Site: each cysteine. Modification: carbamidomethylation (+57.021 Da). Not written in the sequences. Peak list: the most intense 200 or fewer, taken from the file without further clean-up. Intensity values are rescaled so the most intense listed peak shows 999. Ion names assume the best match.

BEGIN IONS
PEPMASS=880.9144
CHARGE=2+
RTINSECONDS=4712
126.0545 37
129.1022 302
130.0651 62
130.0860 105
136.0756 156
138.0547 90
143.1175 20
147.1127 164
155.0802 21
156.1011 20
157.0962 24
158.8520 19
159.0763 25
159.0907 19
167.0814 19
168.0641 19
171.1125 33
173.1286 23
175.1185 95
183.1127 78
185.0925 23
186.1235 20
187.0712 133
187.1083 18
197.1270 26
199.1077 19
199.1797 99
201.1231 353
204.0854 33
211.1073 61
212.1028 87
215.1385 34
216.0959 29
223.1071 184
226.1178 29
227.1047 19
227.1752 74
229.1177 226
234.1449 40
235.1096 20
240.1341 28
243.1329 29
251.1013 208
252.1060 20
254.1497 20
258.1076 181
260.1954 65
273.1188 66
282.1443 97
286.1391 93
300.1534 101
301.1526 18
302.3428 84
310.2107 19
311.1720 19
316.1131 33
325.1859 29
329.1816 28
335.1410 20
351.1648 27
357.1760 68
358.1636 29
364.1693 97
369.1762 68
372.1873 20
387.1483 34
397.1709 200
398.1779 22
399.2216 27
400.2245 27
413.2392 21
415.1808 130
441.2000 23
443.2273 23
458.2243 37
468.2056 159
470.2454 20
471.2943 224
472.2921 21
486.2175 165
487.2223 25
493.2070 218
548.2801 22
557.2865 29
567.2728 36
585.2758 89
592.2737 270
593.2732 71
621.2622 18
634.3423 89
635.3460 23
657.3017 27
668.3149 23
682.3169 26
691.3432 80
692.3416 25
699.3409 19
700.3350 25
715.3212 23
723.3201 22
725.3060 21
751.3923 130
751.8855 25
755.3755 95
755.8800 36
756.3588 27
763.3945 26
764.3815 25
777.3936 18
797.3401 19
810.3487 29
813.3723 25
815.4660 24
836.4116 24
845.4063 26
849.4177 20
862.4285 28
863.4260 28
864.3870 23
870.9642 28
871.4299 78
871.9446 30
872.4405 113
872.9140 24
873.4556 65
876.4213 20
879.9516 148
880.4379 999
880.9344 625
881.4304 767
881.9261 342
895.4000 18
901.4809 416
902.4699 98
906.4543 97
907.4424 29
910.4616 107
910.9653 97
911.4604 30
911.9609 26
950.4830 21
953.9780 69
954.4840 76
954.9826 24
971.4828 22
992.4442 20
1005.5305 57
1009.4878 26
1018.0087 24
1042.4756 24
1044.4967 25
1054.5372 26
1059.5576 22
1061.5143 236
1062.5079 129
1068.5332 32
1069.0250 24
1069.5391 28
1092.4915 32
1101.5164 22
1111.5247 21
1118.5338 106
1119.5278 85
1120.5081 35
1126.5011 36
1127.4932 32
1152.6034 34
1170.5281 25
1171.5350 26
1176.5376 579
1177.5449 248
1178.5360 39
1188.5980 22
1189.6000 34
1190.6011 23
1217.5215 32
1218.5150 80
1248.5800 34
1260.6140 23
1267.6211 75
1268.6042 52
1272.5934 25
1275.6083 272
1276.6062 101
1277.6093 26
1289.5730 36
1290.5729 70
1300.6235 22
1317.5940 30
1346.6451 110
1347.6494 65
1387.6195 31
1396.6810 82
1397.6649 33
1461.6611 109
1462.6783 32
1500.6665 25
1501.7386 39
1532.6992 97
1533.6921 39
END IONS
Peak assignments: y1-H2O (129.1022), y1-NH3 (130.0860), int. VA-CO (143.1175), y1 (147.1127), int. VA (171.1125), int. AD (187.0712), a2 (201.1231), b2-H2O (211.1073), b2 (229.1177), int. ADA (258.1076), b3-H2O (282.1443), int. VAD (286.1391), b3 (300.1534), int. PLV (310.2107), int. VADA (357.1760), y3 (364.1693), b4-H2O (397.1709), b4-H2O M+1 (398.1779), b4 (415.1808), a5 (458.2243), b5-H2O (468.2056), int. CPLV (470.2454), b5 (486.2175), b5 M+1 (487.2223), y4 (493.2070), b6-H2O (567.2728), y5 (592.2737), y5 M+1 (593.2732), y6 (691.3432), y6 M+1 (692.3416), y8 (901.4809), y9-NH3 (1044.4967), y9 (1061.5143), y10 (1176.5376), y10 M+1 (1177.5449), b12 (1268.6042), y11 (1275.6083), y11 M+1 (1276.6062), y11 M+2 (1277.6093), y12 (1346.6451), y12 M+1 (1347.6494), b13 (1397.6649), y13 (1461.6611), y14 (1532.6992), y14 M+1 (1533.6921)
Candidate peptides:
#1 EVADAVDCPLVVEGCK (high)
Mods: only the fixed ones | Cleavages seen: 12 of 15 | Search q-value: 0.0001 | Residues whose order the peaks leave open: E1-V2, P9-L10, G14-C15
Apparently also in the isolation window: GTNVAVGAENMYFEEK, 2+, precursor 879.91. Ions: b2 (159.0763), b3 (273.1188), b4 (372.1873), b5 (443.2273), y12 (1387.6195)

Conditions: The protein sample was treated with trypsin for digestion.